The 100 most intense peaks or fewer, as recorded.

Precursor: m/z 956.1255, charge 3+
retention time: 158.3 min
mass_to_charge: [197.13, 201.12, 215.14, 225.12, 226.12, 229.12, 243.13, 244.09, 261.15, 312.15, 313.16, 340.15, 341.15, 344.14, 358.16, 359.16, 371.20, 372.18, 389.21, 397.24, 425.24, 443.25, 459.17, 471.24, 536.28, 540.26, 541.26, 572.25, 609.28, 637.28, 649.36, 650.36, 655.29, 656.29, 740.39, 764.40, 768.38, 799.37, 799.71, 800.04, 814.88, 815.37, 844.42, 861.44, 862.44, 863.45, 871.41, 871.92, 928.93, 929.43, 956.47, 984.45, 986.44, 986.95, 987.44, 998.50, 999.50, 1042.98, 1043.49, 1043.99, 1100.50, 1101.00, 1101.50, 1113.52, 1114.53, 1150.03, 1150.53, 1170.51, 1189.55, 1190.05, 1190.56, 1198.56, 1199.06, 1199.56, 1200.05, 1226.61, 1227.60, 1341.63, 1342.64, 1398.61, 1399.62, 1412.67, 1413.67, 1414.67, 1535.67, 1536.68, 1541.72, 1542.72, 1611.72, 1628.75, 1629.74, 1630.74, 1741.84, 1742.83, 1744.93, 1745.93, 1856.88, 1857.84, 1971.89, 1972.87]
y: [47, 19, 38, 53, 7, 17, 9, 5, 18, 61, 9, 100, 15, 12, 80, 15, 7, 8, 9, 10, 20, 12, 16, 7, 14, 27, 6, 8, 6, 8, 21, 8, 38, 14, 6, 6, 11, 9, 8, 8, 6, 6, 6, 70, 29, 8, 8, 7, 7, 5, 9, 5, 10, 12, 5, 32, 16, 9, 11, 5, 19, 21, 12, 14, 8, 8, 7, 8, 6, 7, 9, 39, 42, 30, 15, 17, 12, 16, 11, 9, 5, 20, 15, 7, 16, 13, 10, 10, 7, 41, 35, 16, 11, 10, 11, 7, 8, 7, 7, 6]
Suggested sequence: ELDLPVDLDDISEADLDHPDLFQNK [0.99]
Modified residues: none; Calculated monoisotopic mass: 2865.3556 Da; Precursor mass error: -0.3 ppm; Bond coverage: 21 of 24
Fragment matches: {"197.13": "int PV", "201.12": "int IS", "215.14": "a2", "225.12": "b2-H2O", "229.12": "int LD", "243.13": "b2", "261.15": "y2", "312.15": "int PVD", "313.16": "int PVD 13C", "340.15": "b3-H2O", "341.15": "b3-H2O 13C", "344.14": "int DLD", "358.16": "b3", "359.16": "b3 13C", "371.20": "y3-H2O", "372.18": "y3-NH3", "389.21": "y3", "425.24": "int DLPV", "443.25": "a4", "459.17": "int DLDD", "471.24": "b4", "536.28": "y4", "540.26": "int PVDLD", "541.26": "int PVDLD 13C", "649.36": "y5", "650.36": "y5 13C", "655.29": "int PVDLDD", "656.29": "int PVDLDD 13C", "814.88": "y14 2+", "815.37": "y14 2+ 13C", "844.42": "y7-NH3", "861.44": "y7", "862.44": "y7 13C", "863.45": "y7 13C2", "871.41": "y15 2+", "871.92": "y15 2+ 13C", "928.93": "y16 2+", "929.43": "y16 2+ 13C", "986.44": "y17 2+", "986.95": "y17 2+ 13C", "987.44": "y17 2+ 13C2", "998.50": "y8", "999.50": "y8 13C", "1042.98": "y18 2+", "1043.49": "y18 2+ 13C", "1043.99": "y18 2+ 13C2", "1100.50": "y19 2+", "1101.00": "y19 2+ 13C", "1101.50": "y19 2+ 13C2", "1113.52": "y9", "1114.53": "y9 13C", "1150.03": "y20 2+", "1150.53": "y20 2+ 13C", "1189.55": "y21-H2O 2+", "1190.05": "y21-H2O 2+ 13C", "1190.56": "y21-H2O 2+ 13C2", "1198.56": "y21 2+", "1199.06": "y21 2+ 13C", "1199.56": "y21 2+ 13C2", "1200.05": "y21 2+ 13C3", "1226.61": "y10", "1227.60": "y10 13C", "1341.63": "y11", "1342.64": "y11 13C", "1412.67": "y12", "1413.67": "y12 13C", "1414.67": "y12 13C2", "1541.72": "y13", "1542.72": "y13 13C", "1611.72": "y14-NH3", "1628.75": "y14", "1629.74": "y14 13C", "1630.74": "y14 13C2", "1741.84": "y15", "1742.83": "y15 13C", "1971.89": "y17"}

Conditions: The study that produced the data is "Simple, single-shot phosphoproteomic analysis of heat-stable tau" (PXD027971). Species listed for the study: Macaca mulatta and Rattus norvegicus. Conditions of this sample: material: dorsolateral prefrontal cortex; time: 15.5 years of age; age group: young; extract: heat-stable fraction, total lysate (unenriched). Digestion: trypsin. Acquisition was done on Q Exactive.